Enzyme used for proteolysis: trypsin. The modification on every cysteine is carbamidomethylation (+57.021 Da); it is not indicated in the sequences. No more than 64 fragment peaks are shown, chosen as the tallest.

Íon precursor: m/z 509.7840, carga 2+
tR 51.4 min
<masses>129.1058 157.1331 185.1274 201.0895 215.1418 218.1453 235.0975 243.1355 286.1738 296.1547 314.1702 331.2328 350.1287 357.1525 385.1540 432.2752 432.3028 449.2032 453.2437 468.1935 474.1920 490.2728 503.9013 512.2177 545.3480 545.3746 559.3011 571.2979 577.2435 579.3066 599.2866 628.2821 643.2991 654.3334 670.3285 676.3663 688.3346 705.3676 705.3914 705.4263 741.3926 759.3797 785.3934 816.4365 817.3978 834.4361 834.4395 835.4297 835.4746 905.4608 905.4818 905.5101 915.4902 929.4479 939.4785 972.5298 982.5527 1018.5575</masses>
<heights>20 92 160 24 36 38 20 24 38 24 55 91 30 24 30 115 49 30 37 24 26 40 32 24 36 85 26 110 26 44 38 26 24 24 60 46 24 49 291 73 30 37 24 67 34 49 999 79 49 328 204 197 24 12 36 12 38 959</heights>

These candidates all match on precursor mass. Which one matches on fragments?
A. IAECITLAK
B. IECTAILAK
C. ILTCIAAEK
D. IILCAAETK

Option A. Ion matches (b and y): 10 for A, 5 for B, 2 for C and 2 for D.

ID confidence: 99%
Explained peaks:
* 157.1331 = a2
* 185.1274 = b2
* 286.1738 = a3
* 296.1547 = b3-H2O
* 314.1702 = b3
* 331.2328 = y3
* 432.2752 = y4
* 453.2437 = y8 2+
* 545.3746 = y5
* 670.3285 = b6-H2O
* 688.3346 = b6
* 705.3914 = y6
* 816.4365 = y7-H2O
* 817.3978 = y7-NH3
* 834.4395 = y7
* 905.4818 = y8
* 1018.5575 = prec